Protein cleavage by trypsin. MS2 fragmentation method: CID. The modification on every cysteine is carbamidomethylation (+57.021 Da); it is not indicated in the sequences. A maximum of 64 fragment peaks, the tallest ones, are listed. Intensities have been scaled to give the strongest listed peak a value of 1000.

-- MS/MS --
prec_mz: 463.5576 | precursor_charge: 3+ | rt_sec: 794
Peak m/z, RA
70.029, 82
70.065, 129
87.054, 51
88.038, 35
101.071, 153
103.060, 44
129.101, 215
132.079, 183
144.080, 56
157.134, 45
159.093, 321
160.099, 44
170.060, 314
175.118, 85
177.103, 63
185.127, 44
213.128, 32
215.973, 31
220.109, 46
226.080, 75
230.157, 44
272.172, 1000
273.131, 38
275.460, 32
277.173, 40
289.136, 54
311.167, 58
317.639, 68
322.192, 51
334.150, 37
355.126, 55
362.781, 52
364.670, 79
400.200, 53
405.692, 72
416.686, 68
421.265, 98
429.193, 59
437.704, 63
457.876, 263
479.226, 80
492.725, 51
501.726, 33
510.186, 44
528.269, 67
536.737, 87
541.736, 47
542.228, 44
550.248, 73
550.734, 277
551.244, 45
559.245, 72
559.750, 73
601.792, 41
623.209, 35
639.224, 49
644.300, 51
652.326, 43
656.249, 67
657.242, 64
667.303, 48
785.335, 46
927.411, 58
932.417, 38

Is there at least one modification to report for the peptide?
No.

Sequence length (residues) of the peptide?
Its length is 11 residues.

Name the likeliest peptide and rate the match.
WFKPADEQDPR, 0.99

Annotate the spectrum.
175.118 = y1 | 272.172 = y2 | 644.300 = y5 | 927.411 = y8 | 528.269 = y9(2+) | 601.792 = y10(2+) | 334.150 = b2 | 437.704 = b7(2+) | 501.726 = b8(2+) | 559.245 = b9(2+) | 364.670 = b6-17(2+) | 429.193 = b7-17(2+) | 492.725 = b8-18(2+) | 550.248 = b9-18(2+) | 550.734 = b9-17(2+) | 457.876 = precursor-17(3+) | 656.249 = internal PADEQD | 70.065 = imm P | 88.038 = imm D | 101.071 = imm Q | 159.093 = imm W | 559.750 = b9(2+)+i

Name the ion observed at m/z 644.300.
m/z 644.300 corresponds to y5, i.e. the last 5 residues (EQDPR), charge 1+.